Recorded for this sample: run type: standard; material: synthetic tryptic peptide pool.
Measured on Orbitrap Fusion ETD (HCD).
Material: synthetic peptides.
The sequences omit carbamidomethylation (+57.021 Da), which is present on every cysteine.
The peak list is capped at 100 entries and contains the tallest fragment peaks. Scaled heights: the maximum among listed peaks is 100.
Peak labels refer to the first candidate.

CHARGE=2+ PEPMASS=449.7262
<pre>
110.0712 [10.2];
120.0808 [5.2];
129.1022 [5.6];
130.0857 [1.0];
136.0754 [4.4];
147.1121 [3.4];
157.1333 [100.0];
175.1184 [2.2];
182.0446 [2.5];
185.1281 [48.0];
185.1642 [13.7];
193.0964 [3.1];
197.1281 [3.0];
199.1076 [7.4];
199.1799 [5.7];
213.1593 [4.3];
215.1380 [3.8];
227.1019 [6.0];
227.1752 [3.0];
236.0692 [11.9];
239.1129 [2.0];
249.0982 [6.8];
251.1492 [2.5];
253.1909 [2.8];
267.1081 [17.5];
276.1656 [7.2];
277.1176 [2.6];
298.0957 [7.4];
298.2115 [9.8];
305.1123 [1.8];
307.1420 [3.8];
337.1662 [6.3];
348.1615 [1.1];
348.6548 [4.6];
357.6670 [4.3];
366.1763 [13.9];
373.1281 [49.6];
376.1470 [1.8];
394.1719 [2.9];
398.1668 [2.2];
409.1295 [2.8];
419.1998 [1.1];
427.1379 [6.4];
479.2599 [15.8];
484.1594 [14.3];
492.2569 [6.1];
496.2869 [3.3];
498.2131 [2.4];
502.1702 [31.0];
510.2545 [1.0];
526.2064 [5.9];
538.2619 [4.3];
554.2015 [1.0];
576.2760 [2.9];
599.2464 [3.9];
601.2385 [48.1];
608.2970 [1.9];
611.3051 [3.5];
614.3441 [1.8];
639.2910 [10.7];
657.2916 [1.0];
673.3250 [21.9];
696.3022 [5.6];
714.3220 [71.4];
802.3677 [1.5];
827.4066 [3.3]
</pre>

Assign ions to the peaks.
110.0712: imm. H, 157.1333: a2, 185.1281: b2, 185.1642: int. LV-CO, 199.1799: int. LL-CO, 213.1593: int. LV, 227.1752: int. LL, 236.0692: y2, 239.1129: int. EH-CO, 249.0982: int. EH-H2O, 267.1081: int. EH, 298.0957: int. HC, 298.2115: b3, 348.1615: int. VEH-H2O, 357.6670: y6 2+, 366.1763: int. VEH, 373.1281: y3, 409.1295: int. EHC-H2O, 427.1379: int. EHC, 479.2599: int. LVEH, 484.1594: y4-H2O, 502.1702: y4, 526.2064: int. VEHC, 601.2385: y5, 714.3220: y6, 827.4066: y7

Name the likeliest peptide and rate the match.
ALLVEHCG (very strong)

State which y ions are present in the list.
y2, y3, y4, y5, y6 and y7.

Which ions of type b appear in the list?
b2 and b3.

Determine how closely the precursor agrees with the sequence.
By calculation the m/z is 449.7262, which means an error of 0.0 ppm.

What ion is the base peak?
The ion a2 accounts for m/z 157.1333: the first 2 residues (AL), charge 1+, minus CO.